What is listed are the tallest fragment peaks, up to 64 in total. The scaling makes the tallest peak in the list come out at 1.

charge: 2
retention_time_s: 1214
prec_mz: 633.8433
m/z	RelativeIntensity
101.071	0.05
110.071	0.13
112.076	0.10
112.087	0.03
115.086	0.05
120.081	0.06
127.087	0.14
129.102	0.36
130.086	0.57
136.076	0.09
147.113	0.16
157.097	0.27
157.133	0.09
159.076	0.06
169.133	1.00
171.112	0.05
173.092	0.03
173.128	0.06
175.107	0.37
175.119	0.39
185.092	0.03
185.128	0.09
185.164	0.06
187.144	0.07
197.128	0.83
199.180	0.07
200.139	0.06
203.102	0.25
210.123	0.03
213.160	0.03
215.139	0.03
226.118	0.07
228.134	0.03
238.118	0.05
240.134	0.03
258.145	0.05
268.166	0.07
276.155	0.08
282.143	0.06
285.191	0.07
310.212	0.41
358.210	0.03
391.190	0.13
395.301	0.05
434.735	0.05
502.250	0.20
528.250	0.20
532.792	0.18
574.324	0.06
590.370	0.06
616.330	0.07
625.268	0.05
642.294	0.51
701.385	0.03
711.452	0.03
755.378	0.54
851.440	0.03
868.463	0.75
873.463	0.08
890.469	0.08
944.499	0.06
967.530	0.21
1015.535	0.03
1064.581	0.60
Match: TTPVLLNHTDR [near certain]
Chemical formula: C54H91N17O18
Monoisotopic mass: 1265.6728 Da
Precursor mass error: -0.6 ppm
Explained intensity: 66%
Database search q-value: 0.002
Protein: 26S proteasome non-ATPase regulatory subunit RPN1 C-terminal domain-containing protein (PCOR1329_LOCUS11768, A0ABN9QGN3)
Measured neutral mass: 1265.672 Da
Peak identities:
PV-CO internal: 169.133
PV internal: 197.128
y7: 868.463
y9: 1064.581
y6: 755.378
y5: 642.294
PVL internal: 310.212
y1: 175.119
a2: 175.107
b2: 203.102
y8: 967.530
y4: 528.250
y9^2: 532.792
imm. H: 110.071
y3: 391.190
LN-CO internal: 200.139
VL-CO internal: 185.164
b3-H2O: 282.143
y5-NH3: 625.268
y7^2: 434.735
b2-H2O: 185.092
y7-NH3: 851.440
VL internal: 213.160
LN internal: 228.134
imm. R-NH3: 112.087

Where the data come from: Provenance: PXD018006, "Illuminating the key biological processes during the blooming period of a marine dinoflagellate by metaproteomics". The material is from Prorocentrum donghaiense. Conditions of this sample: material: cells (field phytoplankton); setting: coastal sea, dinoflagellate bloom area; extract: tryptic peptides, high-pH reversed-phase fraction. The digesting enzyme was trypsin. Mass spectrometer: Q Exactive HF. Fragmentation method: HCD.